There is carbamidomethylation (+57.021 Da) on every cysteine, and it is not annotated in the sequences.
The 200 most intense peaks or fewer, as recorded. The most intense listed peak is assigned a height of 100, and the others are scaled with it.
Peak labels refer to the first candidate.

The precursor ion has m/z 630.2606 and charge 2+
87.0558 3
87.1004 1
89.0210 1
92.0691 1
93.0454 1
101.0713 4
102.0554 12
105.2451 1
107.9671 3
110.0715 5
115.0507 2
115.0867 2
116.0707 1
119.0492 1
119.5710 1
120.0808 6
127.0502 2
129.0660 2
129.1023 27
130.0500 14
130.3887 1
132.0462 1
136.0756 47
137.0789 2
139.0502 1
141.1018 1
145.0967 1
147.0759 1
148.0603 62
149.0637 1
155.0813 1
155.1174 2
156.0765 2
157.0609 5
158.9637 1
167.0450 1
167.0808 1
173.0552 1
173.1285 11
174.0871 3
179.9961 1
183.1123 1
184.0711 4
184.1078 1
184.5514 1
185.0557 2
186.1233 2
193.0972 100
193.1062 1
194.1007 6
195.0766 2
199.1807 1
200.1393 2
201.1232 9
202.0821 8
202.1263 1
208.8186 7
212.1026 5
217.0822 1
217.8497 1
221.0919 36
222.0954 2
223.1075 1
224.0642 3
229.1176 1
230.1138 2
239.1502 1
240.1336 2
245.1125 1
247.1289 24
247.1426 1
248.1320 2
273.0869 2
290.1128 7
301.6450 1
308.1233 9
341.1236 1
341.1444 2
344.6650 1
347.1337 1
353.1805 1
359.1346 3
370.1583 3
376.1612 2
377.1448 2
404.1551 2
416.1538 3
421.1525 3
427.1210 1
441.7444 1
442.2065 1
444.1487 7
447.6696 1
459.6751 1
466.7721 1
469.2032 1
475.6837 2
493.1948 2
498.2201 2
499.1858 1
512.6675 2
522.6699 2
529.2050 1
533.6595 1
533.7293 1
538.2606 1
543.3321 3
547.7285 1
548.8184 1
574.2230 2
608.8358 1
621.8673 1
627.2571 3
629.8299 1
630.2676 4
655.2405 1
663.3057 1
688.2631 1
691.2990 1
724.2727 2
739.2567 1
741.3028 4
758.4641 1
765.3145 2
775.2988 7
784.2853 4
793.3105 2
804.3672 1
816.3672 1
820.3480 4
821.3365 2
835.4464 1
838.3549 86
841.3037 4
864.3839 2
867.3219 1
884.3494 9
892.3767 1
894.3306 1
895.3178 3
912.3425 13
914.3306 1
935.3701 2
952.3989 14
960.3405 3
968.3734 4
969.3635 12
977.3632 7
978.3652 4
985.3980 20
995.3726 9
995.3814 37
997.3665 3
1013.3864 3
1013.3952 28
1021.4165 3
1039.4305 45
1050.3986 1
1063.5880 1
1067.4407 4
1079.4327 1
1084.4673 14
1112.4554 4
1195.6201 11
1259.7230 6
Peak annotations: 148.06 is y1 +E | 247.13 is y2 +V | 627.26 is y6 | 741.30 is y7 +N | 838.35 is y8 +P | 952.40 is y9 +N | 1039.43 is y10 +S | 221.09 is b2 +GY | 308.12 is b3 +S | 784.29 is b7 | 841.30 is b8 +G | 912.34 is b9 +A | 1013.40 is b10 +T | 1112.46 is b11 +V | 130.05 is y1-H2O | 229.12 is y2-H2O | 724.27 is y7-NH3 | 820.35 is y8-H2O | 821.34 is y8-NH3 | 935.37 is y9-NH3 | 1021.42 is y10-H2O | 290.11 is b3-H2O | 404.16 is b4-H2O | 894.33 is b9-H2O | 895.32 is b9-NH3 | 995.38 is b10-H2O | 193.10 is a2 | 884.35 is a9 | 985.40 is a10 | 1084.47 is a11 | 101.07 is int GA-CO | 129.07 is int GA | 173.13 is int TV-CO | 174.09 is int SN-CO | 183.11 is int TV-H2O | 184.07 is int SN-H2O | 184.11 is int NP-CO | 201.12 is int TV | 202.08 is int SN | 212.10 is int NP | 230.11 is int GAT | 87.06 is imm N | 102.06 is imm E | 136.08 is imm Y | 137.08 is imm Y M+1 | 149.06 is y1 M+1 | 194.10 is a2 M+1 | 202.13 is int TV M+1 | 222.10 is b2 M+1 | 248.13 is y2 M+1
ID: GYSNPNEGATVE with a sodium ion in place of a proton (+21.982 Da) (unlocalised)
P(correct): 90%
Lower-ranked matches: n/a
Protein: Peptidyl-prolyl cis-trans isomerase FKBP5 (FKBP5, Q13451); Residues: 158-169; Organism: Homo sapiens; Neutral mass: 1258.507 Da

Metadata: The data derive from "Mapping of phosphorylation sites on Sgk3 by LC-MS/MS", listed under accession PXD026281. The sample derives from Homo sapiens. Affinity- and ion-exchange-purified Sgk3 was reduced, alkylated with iodoacetamide, digested with GluC in urea/ammonium bicarbonate, and desalted on C18 stagetips. Nano-LC on a C18 column with a 60 min gradient, then data-dependent HCD on a Q Exactive HF or HF-X. Sample details: strain: HEK 293T cells (expression host); material: purified recombinant Sgk3 protein; extract: GluC digest. Proteolysis was carried out with Glu-C. Processing: isotope clusters collapsed and converted to charge 1; other peaks left as measured.